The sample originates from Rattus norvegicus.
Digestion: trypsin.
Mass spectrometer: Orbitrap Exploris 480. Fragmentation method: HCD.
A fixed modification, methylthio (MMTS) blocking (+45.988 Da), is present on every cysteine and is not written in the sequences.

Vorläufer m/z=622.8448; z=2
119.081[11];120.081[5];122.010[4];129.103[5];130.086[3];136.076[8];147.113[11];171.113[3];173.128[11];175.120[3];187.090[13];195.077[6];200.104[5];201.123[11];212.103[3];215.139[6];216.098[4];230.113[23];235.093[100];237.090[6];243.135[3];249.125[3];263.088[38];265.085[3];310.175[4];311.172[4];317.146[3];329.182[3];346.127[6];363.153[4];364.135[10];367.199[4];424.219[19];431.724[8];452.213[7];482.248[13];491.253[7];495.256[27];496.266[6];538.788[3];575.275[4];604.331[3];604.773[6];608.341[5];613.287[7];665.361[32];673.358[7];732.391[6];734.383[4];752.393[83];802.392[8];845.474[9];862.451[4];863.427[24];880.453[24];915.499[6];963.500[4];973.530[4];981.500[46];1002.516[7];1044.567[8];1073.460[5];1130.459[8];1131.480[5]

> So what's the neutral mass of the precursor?
1243.675 Da, the result of (m/z minus 1.00728) times 2.

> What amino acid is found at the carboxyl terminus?
That is lysine (K).

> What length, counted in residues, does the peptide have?
Residue count: 11.

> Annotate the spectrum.
147.113 [y1] | 604.331 [y5] | 732.391 [y6] | 845.474 [y7] | 973.530 [y8] | 1044.567 [y9] | 201.123 [b2] | 129.103 [y1-H2O] | 130.086 [y1-NH3] | 752.393 [b7-H2O] | 173.128 [a2] | 311.172 [int. SQL-H2O] | 329.182 [int. SQL]

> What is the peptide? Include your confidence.
- SLAQLQESQLK (firm, 99%)

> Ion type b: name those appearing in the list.
b2.

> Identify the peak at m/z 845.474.
What appears at m/z 845.474 is y7, namely the last 7 residues (LQESQLK), charge 1+.

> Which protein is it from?
Golgin subfamily A member 4 (Golga4, Q5U4E6), residues 925 to 935.